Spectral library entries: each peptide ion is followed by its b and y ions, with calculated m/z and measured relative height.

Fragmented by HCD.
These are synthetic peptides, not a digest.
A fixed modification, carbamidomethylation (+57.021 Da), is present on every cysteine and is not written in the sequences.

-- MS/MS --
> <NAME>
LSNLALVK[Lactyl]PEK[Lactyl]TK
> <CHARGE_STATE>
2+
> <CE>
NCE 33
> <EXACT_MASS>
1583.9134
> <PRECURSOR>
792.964
147.113 (rel. 5) y1
201.123 (rel. 5) b2
248.160 (rel. 5) y2
315.166 (rel. 37) b3
428.250 (rel. 7) b4
448.277 (rel. 15) y3
499.287 (rel. 19) b5
577.319 (rel. 4) y4
612.372 (rel. 5) b6
674.372 (rel. 100) y5
711.440 (rel. 3) b7
874.488 (rel. 56) y6
911.556 (rel. 2) b8
973.556 (rel. 43) y7
1086.641 (rel. 45) y8
1157.678 (rel. 42) y9
1270.762 (rel. 4) y10

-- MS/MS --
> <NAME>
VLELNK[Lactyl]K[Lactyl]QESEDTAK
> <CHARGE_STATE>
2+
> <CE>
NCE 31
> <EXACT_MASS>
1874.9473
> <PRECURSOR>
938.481
147.113 (rel. 14) y1
213.160 (rel. 100) b2
218.150 (rel. 20) y2
319.198 (rel. 16) y3
342.202 (rel. 89) b3
434.225 (rel. 22) y4
454.204 (rel. 1) y8++
455.286 (rel. 12) b4
554.262 (rel. 3) y9++
563.267 (rel. 16) y5
569.329 (rel. 10) b5
650.299 (rel. 44) y6
654.320 (rel. 7) y10++
657.351 (rel. 2) b10++
711.341 (rel. 7) y11++
767.883 (rel. 9) y12++
769.445 (rel. 16) b6
779.342 (rel. 40) y7
832.405 (rel. 1) y13++
888.947 (rel. 2) y14++
907.400 (rel. 60) y8
969.562 (rel. 6) b7
1097.620 (rel. 1) b8
1107.516 (rel. 84) y9
1226.663 (rel. 1) b9
1307.633 (rel. 30) y10
1421.675 (rel. 51) y11
1534.760 (rel. 10) y12
1663.802 (rel. 11) y13
1776.886 (rel. 1) y14

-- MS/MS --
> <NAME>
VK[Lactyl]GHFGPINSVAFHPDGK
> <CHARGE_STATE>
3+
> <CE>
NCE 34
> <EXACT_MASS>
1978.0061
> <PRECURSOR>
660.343
147.113 (rel. 18) y1
204.134 (rel. 51) y2
300.192 (rel. 24) b2
319.161 (rel. 12) y3
349.685 (rel. 38) b6++
357.213 (rel. 6) b3
386.193 (rel. 5) y7++
398.211 (rel. 22) b7++
416.214 (rel. 100) y4
435.727 (rel. 3) y8++
454.753 (rel. 9) b8++
494.272 (rel. 23) b4
511.775 (rel. 25) b9++
536.265 (rel. 5) y10++
553.273 (rel. 31) y5
555.291 (rel. 16) b10++
641.333 (rel. 21) y12++
641.341 (rel. 21) b5
698.362 (rel. 68) b6
700.341 (rel. 25) y6
771.378 (rel. 90) y7
840.418 (rel. 4) y16++
870.447 (rel. 21) y8
908.499 (rel. 34) b8
957.479 (rel. 29) y9
1022.542 (rel. 15) b9
1071.522 (rel. 32) y10
1109.574 (rel. 11) b10
1184.606 (rel. 6) y11
1279.679 (rel. 6) b12
1338.680 (rel. 5) y13
1426.748 (rel. 9) b13

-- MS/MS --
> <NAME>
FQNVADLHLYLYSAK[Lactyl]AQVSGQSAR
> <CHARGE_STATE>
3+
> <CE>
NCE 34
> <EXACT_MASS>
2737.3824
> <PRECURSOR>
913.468
175.119 (rel. 37) y1
246.156 (rel. 6) y2
276.134 (rel. 31) b2
333.188 (rel. 13) y3
390.177 (rel. 19) b3
461.247 (rel. 7) y4
489.246 (rel. 6) b4
518.268 (rel. 32) y5
605.300 (rel. 100) y6
675.310 (rel. 6) b6
704.369 (rel. 60) y7
832.427 (rel. 63) y8
903.464 (rel. 90) y9
925.453 (rel. 17) b8
1038.537 (rel. 19) b9
1103.580 (rel. 36) y10
1139.579 (rel. 13) b20++
1174.617 (rel. 24) y11
1201.600 (rel. 20) b10
1203.608 (rel. 9) b21++
1261.650 (rel. 22) y12
1314.684 (rel. 21) b11
1424.713 (rel. 14) y13
1477.747 (rel. 13) b12
1635.817 (rel. 9) b14
1700.860 (rel. 14) y15
1813.944 (rel. 7) y16

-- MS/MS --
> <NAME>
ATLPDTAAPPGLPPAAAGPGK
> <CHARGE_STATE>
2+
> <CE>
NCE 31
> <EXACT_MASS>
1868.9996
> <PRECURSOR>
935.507
147.113 (rel. 2) y1
204.134 (rel. 1) y2
286.176 (rel. 1) b3
301.187 (rel. 2) y3
429.246 (rel. 2) y5
500.283 (rel. 1) y6
516.795 (rel. 1) y12++
565.322 (rel. 6) y13++
571.320 (rel. 2) y7
599.304 (rel. 1) b6
668.373 (rel. 1) y8
670.341 (rel. 1) b7
741.378 (rel. 1) b8
765.425 (rel. 13) y9
838.430 (rel. 1) b9
935.483 (rel. 100) b10
992.505 (rel. 1) b11
1032.584 (rel. 4) y12
1129.636 (rel. 20) y13
1200.674 (rel. 4) y14
1202.642 (rel. 1) b13
1271.711 (rel. 1) y15
1372.758 (rel. 1) y16

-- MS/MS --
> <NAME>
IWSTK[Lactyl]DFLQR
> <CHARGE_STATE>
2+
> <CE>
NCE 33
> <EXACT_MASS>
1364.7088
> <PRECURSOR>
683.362
175.119 (rel. 12) y1
300.171 (rel. 12) b2
303.178 (rel. 6) y2
387.203 (rel. 2) b3
416.262 (rel. 4) y3
439.740 (rel. 1) y6++
490.264 (rel. 2) y7++
563.330 (rel. 18) y4
626.820 (rel. 1) y9++
678.357 (rel. 17) y5
878.473 (rel. 13) y6
979.521 (rel. 19) y7
1066.553 (rel. 100) y8
1252.632 (rel. 9) y9

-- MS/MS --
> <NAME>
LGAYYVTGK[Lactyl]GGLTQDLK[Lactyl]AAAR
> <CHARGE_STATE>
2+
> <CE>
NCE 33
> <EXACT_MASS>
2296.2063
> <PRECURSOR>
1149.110
171.113 (rel. 16) b2
175.119 (rel. 52) y1
242.150 (rel. 36) b3
246.156 (rel. 6) y2
317.193 (rel. 13) y3
388.230 (rel. 18) y4
405.213 (rel. 18) b4
568.277 (rel. 6) b5
588.346 (rel. 12) y5
701.430 (rel. 59) y6
816.457 (rel. 11) y7
944.516 (rel. 14) y8
955.499 (rel. 5) b17++
1045.564 (rel. 32) y9
1158.648 (rel. 7) y10
1215.669 (rel. 25) y11
1272.691 (rel. 100) y12
1472.807 (rel. 16) y13
1529.828 (rel. 58) y14
1630.876 (rel. 86) y15
1729.944 (rel. 24) y16
1893.008 (rel. 8) y17

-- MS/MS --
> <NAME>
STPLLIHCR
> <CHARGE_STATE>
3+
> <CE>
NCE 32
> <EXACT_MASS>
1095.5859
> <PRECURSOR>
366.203
175.119 (rel. 20) y1
189.087 (rel. 26) b2
236.608 (rel. 13) y3++
293.150 (rel. 8) y4++
335.150 (rel. 20) y2
349.692 (rel. 16) y5++
406.234 (rel. 23) y6++
454.760 (rel. 100) y7++
472.209 (rel. 49) y3
585.293 (rel. 39) y4
625.392 (rel. 1) b6
698.377 (rel. 52) y5
811.461 (rel. 19) y6

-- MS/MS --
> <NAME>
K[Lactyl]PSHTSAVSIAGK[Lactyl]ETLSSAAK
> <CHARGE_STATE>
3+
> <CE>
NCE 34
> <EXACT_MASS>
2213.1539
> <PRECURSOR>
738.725
147.113 (rel. 27) y1
218.150 (rel. 20) y2
232.129 (rel. 3) y5++
289.187 (rel. 14) y3
298.176 (rel. 3) b2
312.161 (rel. 9) b5++
355.677 (rel. 8) b6++
376.219 (rel. 21) y4
391.196 (rel. 23) b7++
440.730 (rel. 9) b8++
463.251 (rel. 44) y5
484.246 (rel. 27) b9++
503.774 (rel. 7) y9++
522.267 (rel. 6) b4
532.285 (rel. 5) y10++
576.335 (rel. 24) y6
623.315 (rel. 7) b5
677.383 (rel. 60) y7
710.347 (rel. 9) b6
781.384 (rel. 38) b7
806.425 (rel. 79) y8
880.452 (rel. 39) b8
963.494 (rel. 8) b18++
967.484 (rel. 49) b9
1006.542 (rel. 26) y9
1007.526 (rel. 10) y20++
1063.563 (rel. 100) y10
1080.568 (rel. 16) b10
1134.600 (rel. 53) y11
1151.605 (rel. 18) b11
1208.627 (rel. 14) b12
1247.684 (rel. 5) y12
1334.716 (rel. 6) y13

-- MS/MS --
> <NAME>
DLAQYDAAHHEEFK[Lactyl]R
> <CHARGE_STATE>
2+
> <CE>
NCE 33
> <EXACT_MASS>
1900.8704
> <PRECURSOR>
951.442
175.119 (rel. 100) y1
229.118 (rel. 91) b2
300.155 (rel. 50) b3
428.214 (rel. 11) b4
522.303 (rel. 17) y3
651.346 (rel. 25) y4
777.341 (rel. 23) b7
780.389 (rel. 16) y5
917.448 (rel. 38) y6
1054.506 (rel. 13) y7
1125.544 (rel. 14) y8
1196.581 (rel. 16) y9
1311.608 (rel. 14) y10